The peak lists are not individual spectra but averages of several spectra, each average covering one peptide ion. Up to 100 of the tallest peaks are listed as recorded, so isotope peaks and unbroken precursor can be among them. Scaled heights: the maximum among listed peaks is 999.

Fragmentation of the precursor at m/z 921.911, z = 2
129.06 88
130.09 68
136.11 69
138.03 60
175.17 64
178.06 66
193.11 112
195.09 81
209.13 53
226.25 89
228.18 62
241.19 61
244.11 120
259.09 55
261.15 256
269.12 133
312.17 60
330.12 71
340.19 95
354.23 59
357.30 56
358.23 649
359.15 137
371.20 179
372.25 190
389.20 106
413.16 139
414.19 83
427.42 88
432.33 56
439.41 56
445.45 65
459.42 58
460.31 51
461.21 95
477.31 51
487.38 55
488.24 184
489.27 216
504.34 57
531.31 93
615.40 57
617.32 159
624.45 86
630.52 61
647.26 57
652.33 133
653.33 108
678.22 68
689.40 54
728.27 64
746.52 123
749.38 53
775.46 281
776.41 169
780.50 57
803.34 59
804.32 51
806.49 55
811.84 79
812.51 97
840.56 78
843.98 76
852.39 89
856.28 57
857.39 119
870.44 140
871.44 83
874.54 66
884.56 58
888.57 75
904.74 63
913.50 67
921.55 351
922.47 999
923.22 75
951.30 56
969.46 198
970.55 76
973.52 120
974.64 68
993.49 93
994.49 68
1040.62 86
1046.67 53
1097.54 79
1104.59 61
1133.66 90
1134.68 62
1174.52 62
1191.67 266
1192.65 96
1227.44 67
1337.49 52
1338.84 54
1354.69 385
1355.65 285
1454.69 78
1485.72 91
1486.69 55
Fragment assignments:
ion	m/z
a2	193.11
y2	261.15
b3-H2O	340.19
b3	358.23
b3 isotope	359.15
y3-NH3	372.25
y3	389.20
a4	461.21
y8 2+	487.38
y4	488.24
b4	489.27
y5	617.32
b5	652.33
y6	746.52
b7-H2O	852.39
b7	870.44
b7 isotope	871.44
y7	874.54
b8	969.46
b8 isotope	970.55
y8	973.52
y8 isotope	974.64
b9	1097.54
y9	1104.59
y10	1191.67
y10 isotope	1192.65
y11	1354.69
b12	1454.69
y12	1485.72
y12 isotope	1486.69
Likeliest peptide: YGHMYSMVQEEVQNK, almost certain, 99%
Mods: none
Theoretical neutral mass: 1841.8077 Da
Intensity explained: 40%
Bond coverage: 11 of 14
Stretches of unproven order: Y1-H3, N14-K15

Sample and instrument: Organism of origin: Zea mays. The technique used to fragment the peptides was HCD. Fragment m/z values are accurate only to about 0.5.